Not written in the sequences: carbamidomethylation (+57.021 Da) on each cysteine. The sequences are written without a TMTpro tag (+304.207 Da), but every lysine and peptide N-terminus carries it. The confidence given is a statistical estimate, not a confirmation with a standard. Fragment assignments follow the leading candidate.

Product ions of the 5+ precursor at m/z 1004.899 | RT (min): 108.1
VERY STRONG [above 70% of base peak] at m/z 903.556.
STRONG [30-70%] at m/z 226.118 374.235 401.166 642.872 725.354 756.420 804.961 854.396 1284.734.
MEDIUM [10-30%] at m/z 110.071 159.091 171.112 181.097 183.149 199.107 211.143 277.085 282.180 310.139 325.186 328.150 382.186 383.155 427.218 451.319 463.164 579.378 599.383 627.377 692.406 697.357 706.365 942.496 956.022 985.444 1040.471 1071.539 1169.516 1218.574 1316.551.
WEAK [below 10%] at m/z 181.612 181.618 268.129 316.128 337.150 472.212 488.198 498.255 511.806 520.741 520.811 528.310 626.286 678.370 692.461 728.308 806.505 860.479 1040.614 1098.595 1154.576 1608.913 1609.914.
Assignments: [(451.319, "y1"), (579.378, "y2"), (692.461, "y3"), (806.505, "y4"), (903.556, "y5"), (1040.614, "y6"), (520.811, "y6++"), (1284.734, "y8"), (642.872, "y8++"), (692.406, "y9++"), (1608.913, "y11"), (804.961, "y11++"), (956.022, "y14++"), (472.212, "b1"), (626.286, "b3"), (725.354, "b4"), (854.396, "b5"), (1040.471, "b6"), (1169.516, "b7"), (1316.551, "b8"), (860.479, "y12-NH3++"), (528.310, "b3-H3PO4"), (627.377, "b4-H3PO4"), (756.420, "b5-H3PO4"), (942.496, "b6-H3PO4"), (1071.539, "b7-H3PO4"), (1218.574, "b8-H3PO4"), (697.357, "a4"), (171.112, "internal GI"), (181.097, "internal PT-H2O"), (183.149, "internal PL-CO"), (199.107, "internal PT"), (211.143, "internal PL"), (226.118, "internal QP"), (277.085, "internal EM[+15.9949]"), (282.180, "internal PLA"), (310.139, "internal PTE-H2O"), (316.128, "internal EW"), (325.186, "internal PQV"), (328.150, "internal PTE"), (382.186, "internal PFH"), (401.166, "internal TDSP"), (427.218, "internal PTEV"), (463.164, "internal WEM[+15.9949]"), (498.255, "internal PLATD"), (706.365, "internal PQVPFH"), (110.071, "imm. H"), (159.091, "imm. W"), (1609.914, "y11 isotope")]
Possible sequences:
1. S[+79.9663]PGVEWEM[+15.9949]PLATDSPTSDPTEVVNGISSQPQVPFHPNLQK - 0.90
Modifications: phosphorylation on S1 and oxidation on M8; Calculated monoisotopic mass: 5019.4499 Da; Bond coverage: 17 of 39; Source protein: Dynamin-binding protein (DNMBP, Q6XZF7); Location: 387-426; Organism: Homo sapiens; Neutral mass: 5019.459 Da; Order not fixed by the main ion series: P2-G3, P9-I26, S27-Q29, P30-Q31, P33-F34

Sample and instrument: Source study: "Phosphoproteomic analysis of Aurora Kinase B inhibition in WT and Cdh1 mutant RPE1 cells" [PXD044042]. The analysed material came from Homo sapiens. Experimental condition: strain: RPE1; material: cells; tmt mix: wild type and Cdh1 mutant, barasertib and untreated. The protein sample was treated with trypsin for digestion. Instrument and fragmentation method: Orbitrap Eclipse, HCD.